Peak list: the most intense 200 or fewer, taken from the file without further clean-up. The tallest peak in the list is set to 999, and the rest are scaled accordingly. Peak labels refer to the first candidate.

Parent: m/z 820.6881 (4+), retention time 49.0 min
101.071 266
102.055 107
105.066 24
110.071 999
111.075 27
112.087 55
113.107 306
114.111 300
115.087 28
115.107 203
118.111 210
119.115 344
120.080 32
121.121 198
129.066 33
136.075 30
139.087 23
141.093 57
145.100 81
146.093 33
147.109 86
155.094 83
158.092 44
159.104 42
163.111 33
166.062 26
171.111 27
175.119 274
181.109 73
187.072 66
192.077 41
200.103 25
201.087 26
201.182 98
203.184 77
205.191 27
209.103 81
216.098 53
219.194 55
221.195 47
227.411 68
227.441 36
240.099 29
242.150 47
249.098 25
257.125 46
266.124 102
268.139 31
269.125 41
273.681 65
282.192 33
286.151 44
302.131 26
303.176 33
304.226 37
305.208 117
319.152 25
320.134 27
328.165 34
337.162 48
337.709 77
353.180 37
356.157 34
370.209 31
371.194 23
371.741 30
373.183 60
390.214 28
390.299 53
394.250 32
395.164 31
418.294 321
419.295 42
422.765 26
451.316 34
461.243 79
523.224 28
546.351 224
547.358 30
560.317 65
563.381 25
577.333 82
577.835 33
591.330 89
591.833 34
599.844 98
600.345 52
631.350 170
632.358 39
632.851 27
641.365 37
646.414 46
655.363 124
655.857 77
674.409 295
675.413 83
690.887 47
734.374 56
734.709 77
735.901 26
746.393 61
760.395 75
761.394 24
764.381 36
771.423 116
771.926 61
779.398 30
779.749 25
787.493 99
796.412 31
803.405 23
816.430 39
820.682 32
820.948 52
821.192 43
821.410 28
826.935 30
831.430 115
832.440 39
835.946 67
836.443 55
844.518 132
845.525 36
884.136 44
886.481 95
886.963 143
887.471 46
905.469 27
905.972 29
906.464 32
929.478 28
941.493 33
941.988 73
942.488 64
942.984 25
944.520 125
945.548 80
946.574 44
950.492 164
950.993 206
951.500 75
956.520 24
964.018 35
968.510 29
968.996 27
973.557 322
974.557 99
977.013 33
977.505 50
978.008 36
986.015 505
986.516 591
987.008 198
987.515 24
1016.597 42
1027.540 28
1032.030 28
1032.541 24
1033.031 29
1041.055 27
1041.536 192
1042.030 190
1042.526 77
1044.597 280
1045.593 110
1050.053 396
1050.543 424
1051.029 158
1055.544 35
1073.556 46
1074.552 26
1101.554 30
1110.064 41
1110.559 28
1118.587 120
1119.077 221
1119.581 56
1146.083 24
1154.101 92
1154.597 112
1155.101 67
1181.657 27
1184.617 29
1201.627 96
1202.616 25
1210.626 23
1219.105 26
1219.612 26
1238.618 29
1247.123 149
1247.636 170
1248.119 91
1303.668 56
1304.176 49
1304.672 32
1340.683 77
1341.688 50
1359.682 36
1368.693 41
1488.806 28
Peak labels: 101.07 [imm. Q] | 102.06 [imm. E] | 110.07 [imm. H] | 111.08 [imm. H 13C] | 112.09 [imm. R-NH3] | 113.11 [reporter] | 114.11 [reporter] | 115.11 [reporter] | 118.11 [reporter] | 119.12 [reporter] | 121.12 [reporter] | 158.09 [y1-NH3] | 171.11 [internal LG] | 175.12 [y1] | 181.11 [internal AH-CO] | 187.07 [internal GE] | 200.10 [internal QA] | 201.09 [internal EA] | 209.10 [internal AH] | 216.10 [internal SQ] | 242.15 [internal QL] | 257.13 [internal QQ] | 266.12 [internal HQ] | 286.15 [y2-NH3] | 303.18 [y2] | 337.16 [internal AHQ] | 353.18 [internal QEL-H2O] | 370.21 [internal QQL] | 371.19 [internal QEL] | 373.18 [y3-NH3] | 390.21 [y3] | 390.30 [a1] | 395.16 [internal GEAH] | 418.29 [b1] | 419.30 [b1 13C] | 461.24 [y4] | 546.35 [b2] | 547.36 [b2 13C] | 560.32 [y5] | 591.33 [b8(2+)] | 591.83 [b8(2+) 13C] | 631.35 [y6] | 632.36 [y6 13C] | 646.41 [a3] | 655.36 [b9(2+)] | 674.41 [b3] | 675.41 [b3 13C] | 690.89 [b10(2+)] | 735.90 [y13(2+)] | 746.39 [b11-NH3(2+)] | 760.40 [y7] | 761.39 [y7 13C] | 771.42 [y14(2+)] | 771.93 [y14(2+) 13C] | 779.40 [b18(3+)] | 787.49 [b4] | 796.41 [b12-H2O(2+)] | 816.43 [precursor-NH3(4+)] | 826.94 [y15-H2O(2+)] | 831.43 [y8] | 832.44 [y8 13C] | 835.95 [y15(2+)] | 836.44 [y15(2+) 13C] | 844.52 [b5] | 845.53 [b5 13C] | 886.48 [y16(2+)] | 905.47 [b14(2+)] | 905.97 [b14(2+) 13C] | 941.49 [y17-H2O(2+)] | 941.99 [y17-NH3(2+)] | 942.49 [y17-NH3(2+) 13C] | 942.98 [y17-NH3(2+) 13C2] | 944.52 [y9] | 950.49 [y17(2+)] | 950.99 [y17(2+) 13C] | 951.50 [y17(2+) 13C2] | 956.52 [b6-NH3] | 973.56 [b6] | 974.56 [b6 13C] | 977.01 [y18-H2O(2+)] | 977.51 [y18-NH3(2+)] | 978.01 [y18-NH3(2+) 13C] | 986.02 [y18(2+)] | 986.52 [y18(2+) 13C] | 1016.60 [a7] | 1041.06 [y19-H2O(2+)] | 1041.54 [y19-NH3(2+)] | 1042.03 [y19-NH3(2+) 13C] | 1042.53 [y19-NH3(2+) 13C2] | 1044.60 [b7] | 1045.59 [b7 13C] | 1050.05 [y19(2+)] | 1055.54 [y10-H2O] | 1073.56 [y10] | 1074.55 [y10 13C] | 1110.06 [y20-NH3(2+)] | 1110.56 [y20-NH3(2+) 13C] | 1118.59 [y20(2+)] | 1154.10 [y21(2+)] | 1154.60 [y21(2+) 13C] | 1155.10 [y21(2+) 13C2] | 1181.66 [b8] | 1201.63 [y11] | 1238.62 [y23-NH3(2+)] | 1247.12 [y23(2+)] | 1247.64 [y23(2+) 13C] | 1303.67 [y24(2+)] | 1304.18 [y24(2+) 13C] | 1304.67 [y24(2+) 13C2] | 1340.68 [y12-NH3] | 1341.69 [y12-NH3 13C]
Possible peptides:
1. [iTRAQ8plex]-LQQLGEAHQAQTEALRQELAEAVASQR, probability 99%
Mods: an iTRAQ 8-plex tag on the N-terminus
Chemical formula: C131[13C]7H231N44[15N]O47
Mass error: -1.3 ppm
Intensity explained: 72%
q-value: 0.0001
Observed mass: 3278.723 Da
Order not shown by the fragments: L15-R16

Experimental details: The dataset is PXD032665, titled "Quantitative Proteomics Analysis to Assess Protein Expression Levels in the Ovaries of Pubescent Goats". The biological material was derived from Capra hircus. Conditions of this sample: strain: Anhui white goat; material: ovary; itraq mix: prepubertal and pubertal ovaries. The enzyme used for digestion was trypsin. Mass spectrometer: Q Exactive HF.